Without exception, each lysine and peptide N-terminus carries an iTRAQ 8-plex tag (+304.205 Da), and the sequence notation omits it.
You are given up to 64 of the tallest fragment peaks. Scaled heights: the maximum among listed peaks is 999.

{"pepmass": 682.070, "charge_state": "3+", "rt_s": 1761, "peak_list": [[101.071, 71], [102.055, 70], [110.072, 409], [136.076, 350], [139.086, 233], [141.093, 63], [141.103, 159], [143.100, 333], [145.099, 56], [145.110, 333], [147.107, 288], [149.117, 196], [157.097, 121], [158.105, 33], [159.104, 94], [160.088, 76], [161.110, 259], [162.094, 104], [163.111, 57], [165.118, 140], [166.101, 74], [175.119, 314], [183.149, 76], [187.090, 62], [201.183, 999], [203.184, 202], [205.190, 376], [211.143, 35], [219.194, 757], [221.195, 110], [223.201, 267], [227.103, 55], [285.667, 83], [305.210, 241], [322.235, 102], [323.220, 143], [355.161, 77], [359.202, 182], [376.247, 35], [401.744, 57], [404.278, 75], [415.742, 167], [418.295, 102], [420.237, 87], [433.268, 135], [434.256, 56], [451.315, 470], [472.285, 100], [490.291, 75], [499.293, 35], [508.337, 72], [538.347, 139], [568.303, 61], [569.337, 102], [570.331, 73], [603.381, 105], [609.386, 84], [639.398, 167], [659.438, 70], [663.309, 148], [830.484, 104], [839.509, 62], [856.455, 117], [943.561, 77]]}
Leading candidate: GHAFILVYSITSK [99%]
Modified residues: only the fixed ones
Elemental formula: C82[13C]14H154N22[15N]2O24
Monoisotopic mass: 2043.1978 Da
Explained intensity: 26%
Protein: DIRAS family, GTP-binding RAS-like 1b (A0A3Q1EAF0)
Precursor neutral mass: 2043.188 Da
Order taken from the database: G1-H2, V7-Y8, S9-I10
Fragment annotation: imm(H) = 110.07; imm(Y) = 136.08; b3++ = 285.67; intact tag = 305.21; b4++ = 359.20; b5++ = 415.74; y1+ = 451.32; b6++ = 472.29; b2+ = 499.29; y2+ = 538.35; b3+ = 570.33; y3+ = 639.40; b5+ = 830.48; y5+ = 839.51; b6+ = 943.56

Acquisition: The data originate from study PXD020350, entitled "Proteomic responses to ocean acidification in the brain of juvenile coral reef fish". This one is from Acanthochromis polyacanthus. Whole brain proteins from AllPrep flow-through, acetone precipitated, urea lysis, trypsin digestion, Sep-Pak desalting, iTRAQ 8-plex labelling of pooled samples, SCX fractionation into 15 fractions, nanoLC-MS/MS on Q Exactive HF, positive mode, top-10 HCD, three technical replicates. Sample details: material: whole brain; time: juvenile, 5 weeks old; extract: protein, tryptic peptides, SCX fractionated; mixed channels: control and elevated CO2 (short-term, long-term, inter-generational) for sensitive and tolerant parental phenotypes. Digested with trypsin. What were the spectra measured on? Q Exactive HF.